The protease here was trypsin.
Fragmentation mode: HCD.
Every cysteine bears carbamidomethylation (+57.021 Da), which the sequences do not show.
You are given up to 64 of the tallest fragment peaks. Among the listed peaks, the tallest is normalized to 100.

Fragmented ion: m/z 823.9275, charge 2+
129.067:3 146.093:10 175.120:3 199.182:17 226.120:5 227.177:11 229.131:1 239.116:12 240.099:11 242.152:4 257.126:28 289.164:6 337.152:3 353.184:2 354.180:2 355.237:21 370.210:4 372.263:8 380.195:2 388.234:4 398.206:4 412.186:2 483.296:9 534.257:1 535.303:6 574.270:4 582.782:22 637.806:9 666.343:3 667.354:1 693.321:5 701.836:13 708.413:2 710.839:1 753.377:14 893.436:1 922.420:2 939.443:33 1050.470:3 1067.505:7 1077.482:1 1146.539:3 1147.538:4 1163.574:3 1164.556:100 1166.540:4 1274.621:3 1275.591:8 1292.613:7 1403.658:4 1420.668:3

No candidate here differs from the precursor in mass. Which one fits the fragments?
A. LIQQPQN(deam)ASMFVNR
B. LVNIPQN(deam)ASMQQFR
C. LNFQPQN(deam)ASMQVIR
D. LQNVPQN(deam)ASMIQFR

Selected: A, LIQQPQN(deam)ASMFVNR. Ion matches (b and y): 18 for A, 1 for B, 1 for C and 2 for D.

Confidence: 99%
Identified fragments: {"y_1": 175.120, "a_2": 199.182, "internal-QP": 226.120, "b_2": 227.177, "internal-QQ-CO": 229.131, "internal-IQ": 242.152, "internal-QQ": 257.126, "y_2": 289.164, "internal-QQP": 354.180, "b_3": 355.237, "internal-IQQ": 370.210, "y_3": 388.234, "internal-PQN(deam)A": 412.186, "b_4": 483.296, "y_9++": 534.257, "y_4": 535.303, "y_10-NH3++": 574.270, "y_10++": 582.782, "y_11-H2O++": 637.806, "y_5": 666.343, "y_12-H2O++": 701.836, "b_6": 708.413, "y_12++": 710.839, "y_6": 753.377, "y_8-NH3": 922.420, "y_8": 939.443, "y_9-NH3": 1050.470, "y_9": 1067.505, "y_10-H2O": 1146.539, "y_10-NH3": 1147.538, "y_10": 1164.556, "y_11-NH3": 1275.591, "y_11": 1292.613, "y_12-NH3": 1403.658, "y_12": 1420.668}